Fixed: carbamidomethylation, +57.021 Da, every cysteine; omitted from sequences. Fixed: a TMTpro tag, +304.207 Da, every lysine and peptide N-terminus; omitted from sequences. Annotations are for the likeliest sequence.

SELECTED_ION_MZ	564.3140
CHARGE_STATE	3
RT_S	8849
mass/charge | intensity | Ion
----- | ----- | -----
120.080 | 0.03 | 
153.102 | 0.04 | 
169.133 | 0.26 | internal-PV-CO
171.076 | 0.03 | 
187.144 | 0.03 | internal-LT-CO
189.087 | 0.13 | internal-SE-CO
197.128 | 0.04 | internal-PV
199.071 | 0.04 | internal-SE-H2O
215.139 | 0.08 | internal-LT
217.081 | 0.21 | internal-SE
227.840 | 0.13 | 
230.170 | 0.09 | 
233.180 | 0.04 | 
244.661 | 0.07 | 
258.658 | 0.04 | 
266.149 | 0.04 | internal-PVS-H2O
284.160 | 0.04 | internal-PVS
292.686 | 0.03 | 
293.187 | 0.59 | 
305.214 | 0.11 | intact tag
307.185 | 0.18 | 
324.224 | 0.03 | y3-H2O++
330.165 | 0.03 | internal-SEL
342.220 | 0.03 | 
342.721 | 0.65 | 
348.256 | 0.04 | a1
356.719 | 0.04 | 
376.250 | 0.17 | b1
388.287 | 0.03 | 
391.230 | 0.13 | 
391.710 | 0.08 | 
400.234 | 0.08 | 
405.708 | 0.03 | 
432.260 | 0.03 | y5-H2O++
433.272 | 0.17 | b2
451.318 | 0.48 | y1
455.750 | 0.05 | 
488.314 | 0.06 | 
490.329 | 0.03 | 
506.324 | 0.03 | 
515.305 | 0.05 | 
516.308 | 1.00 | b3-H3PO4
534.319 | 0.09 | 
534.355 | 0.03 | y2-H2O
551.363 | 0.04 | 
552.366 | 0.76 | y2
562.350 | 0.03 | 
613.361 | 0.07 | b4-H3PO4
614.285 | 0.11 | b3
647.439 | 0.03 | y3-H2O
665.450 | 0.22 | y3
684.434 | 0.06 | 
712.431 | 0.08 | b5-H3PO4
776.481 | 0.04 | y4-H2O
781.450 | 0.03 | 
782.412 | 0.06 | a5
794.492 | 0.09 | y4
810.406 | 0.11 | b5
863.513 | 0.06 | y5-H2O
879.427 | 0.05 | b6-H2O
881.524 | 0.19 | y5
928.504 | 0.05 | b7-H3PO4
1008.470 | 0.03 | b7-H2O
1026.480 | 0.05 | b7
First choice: AGT[+79.9663]PVSELTK
ID confidence: confident
Could also be: none found
Elemental formula: C59[13C]14H126N13[15N]4O25P | Monoisotopic mass: 1689.9199 Da | Bonds covered: 8 of 9 | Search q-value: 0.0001 | Protein's organism: Homo sapiens | Precursor neutral mass: 1689.920 Da | Residues whose order the peaks leave open: P4-V5

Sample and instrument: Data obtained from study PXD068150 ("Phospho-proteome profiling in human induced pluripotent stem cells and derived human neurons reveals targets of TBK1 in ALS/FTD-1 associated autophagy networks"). Taxonomy: Homo sapiens. The protein sample was treated with trypsin for digestion. Acquired with HCD fragmentation.